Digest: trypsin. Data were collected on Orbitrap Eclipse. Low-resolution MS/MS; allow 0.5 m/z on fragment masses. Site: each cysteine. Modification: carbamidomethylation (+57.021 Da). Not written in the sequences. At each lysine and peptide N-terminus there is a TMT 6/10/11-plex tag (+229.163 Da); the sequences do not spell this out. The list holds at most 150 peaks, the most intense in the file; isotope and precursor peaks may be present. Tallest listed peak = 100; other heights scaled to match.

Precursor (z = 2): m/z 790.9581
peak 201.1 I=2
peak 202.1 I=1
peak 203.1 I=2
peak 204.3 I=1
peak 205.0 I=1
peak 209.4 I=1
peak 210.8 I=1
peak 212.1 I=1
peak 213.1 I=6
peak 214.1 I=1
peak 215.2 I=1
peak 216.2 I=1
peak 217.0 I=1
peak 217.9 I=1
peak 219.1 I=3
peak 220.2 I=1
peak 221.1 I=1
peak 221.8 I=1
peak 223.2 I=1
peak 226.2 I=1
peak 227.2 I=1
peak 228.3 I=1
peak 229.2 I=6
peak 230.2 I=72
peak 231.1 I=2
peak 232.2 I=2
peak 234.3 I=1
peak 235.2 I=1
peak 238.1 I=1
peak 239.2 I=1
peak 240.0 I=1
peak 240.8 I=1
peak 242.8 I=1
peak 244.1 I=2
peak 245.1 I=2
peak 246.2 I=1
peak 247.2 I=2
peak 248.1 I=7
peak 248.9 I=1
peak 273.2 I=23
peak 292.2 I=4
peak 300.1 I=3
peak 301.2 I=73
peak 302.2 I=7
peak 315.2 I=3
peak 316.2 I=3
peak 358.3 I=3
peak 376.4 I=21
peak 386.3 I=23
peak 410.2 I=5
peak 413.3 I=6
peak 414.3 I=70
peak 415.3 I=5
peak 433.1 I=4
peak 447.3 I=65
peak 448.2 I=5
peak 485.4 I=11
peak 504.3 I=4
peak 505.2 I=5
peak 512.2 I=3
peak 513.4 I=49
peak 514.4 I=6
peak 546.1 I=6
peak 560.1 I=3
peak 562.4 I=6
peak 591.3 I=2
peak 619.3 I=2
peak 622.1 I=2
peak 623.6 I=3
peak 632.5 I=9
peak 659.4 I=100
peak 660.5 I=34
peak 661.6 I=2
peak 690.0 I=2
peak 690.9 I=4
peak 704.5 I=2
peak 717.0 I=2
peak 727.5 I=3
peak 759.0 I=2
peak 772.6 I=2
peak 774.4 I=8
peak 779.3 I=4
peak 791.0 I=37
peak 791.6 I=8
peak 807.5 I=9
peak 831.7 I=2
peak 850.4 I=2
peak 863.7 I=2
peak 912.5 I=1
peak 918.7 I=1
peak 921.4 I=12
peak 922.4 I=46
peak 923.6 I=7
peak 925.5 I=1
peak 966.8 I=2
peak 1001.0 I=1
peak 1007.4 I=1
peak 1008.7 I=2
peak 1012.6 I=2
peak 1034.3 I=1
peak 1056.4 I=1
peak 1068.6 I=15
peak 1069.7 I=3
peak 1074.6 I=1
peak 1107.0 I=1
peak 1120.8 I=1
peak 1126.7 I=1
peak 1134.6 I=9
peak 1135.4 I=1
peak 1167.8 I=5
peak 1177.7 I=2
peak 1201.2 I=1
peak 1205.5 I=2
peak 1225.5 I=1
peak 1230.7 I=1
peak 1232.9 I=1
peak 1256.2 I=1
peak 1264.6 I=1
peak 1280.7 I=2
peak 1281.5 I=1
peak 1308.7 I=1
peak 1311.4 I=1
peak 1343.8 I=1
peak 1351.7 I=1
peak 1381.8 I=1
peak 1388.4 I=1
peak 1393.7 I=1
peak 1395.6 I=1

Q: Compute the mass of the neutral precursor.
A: That works out to 1579.902 Da: (m/z − 1.00728) × 2.

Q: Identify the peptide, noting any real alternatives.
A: AIVFFDPDAK (confidence 0.99)

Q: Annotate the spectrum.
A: 273.2 -> a1, 301.2 -> b1, 358.3 -> y1-H2O, 376.4 -> y1, 386.3 -> a2, 414.3 -> b2, 415.3 -> b2 iso1, 447.3 -> y2, 448.2 -> y2 iso1, 485.4 -> a3, 513.4 -> b3, 514.4 -> b3 iso1, 562.4 -> y3, 632.5 -> a4, 659.4 -> y4, 774.4 -> y5, 807.5 -> b5, 921.4 -> y6, 922.4 -> b6, 923.6 -> b6 iso1, 1068.6 -> y7, 1069.7 -> y7 iso1, 1134.6 -> b8, 1135.4 -> b8 iso1

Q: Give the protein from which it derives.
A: Hepatocyte nuclear factor 4-gamma (Hnf4g, Q9WUU6), residues 242 to 251.

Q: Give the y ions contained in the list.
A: y1, y2, y3, y4, y5, y6 and y7.